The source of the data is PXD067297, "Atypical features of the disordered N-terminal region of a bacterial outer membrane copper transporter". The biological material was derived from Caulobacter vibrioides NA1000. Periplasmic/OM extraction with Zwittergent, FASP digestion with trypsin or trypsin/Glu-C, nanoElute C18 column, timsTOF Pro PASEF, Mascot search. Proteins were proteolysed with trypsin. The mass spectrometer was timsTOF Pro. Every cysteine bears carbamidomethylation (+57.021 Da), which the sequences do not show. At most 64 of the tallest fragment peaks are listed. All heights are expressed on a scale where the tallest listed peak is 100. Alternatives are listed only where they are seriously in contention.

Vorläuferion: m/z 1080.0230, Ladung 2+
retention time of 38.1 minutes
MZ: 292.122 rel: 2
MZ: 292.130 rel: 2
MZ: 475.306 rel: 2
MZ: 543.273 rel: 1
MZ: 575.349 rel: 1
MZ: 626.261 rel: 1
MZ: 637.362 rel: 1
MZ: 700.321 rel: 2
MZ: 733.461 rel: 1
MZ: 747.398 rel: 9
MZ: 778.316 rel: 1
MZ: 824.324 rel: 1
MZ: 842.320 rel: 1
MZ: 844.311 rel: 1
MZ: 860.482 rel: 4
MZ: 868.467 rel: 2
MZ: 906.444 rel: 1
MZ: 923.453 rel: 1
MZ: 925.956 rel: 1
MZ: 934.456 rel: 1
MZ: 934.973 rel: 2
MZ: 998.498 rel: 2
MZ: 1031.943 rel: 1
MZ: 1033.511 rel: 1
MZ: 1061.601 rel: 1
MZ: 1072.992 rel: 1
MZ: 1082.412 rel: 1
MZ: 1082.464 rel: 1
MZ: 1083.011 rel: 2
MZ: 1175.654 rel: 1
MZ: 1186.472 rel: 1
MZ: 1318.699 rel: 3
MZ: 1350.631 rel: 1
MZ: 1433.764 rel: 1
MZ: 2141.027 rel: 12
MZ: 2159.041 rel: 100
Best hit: YQYGNTNGSNSLLGDTSLVR (90%)
Formula: C91H143N27O34 | Monoisotopic mass: 2158.0291 Da | Mass error: +1.1 ppm | Bonds covered: 8 of 19 | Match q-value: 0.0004 | From protein: TonB-dependent receptor (CCNA_02910, A0A0H3CBS1) | Residues: 452-471 | Observed mass: 2158.031 Da | Residues whose order the peaks leave open: Y3-N5, T6-N7, G8-S11, G14-D15, T16-R20
Fragment ions:
  575.349 y5
  747.398 y7
  860.482 y8
  1318.699 y13
  934.456 y18++
  998.498 y19++
  292.130 b2
  626.261 b5
  1186.472 b11
  925.956 y18-NH3++
  824.324 b7-NH3
  1082.412 b10-NH3
  2159.041 prec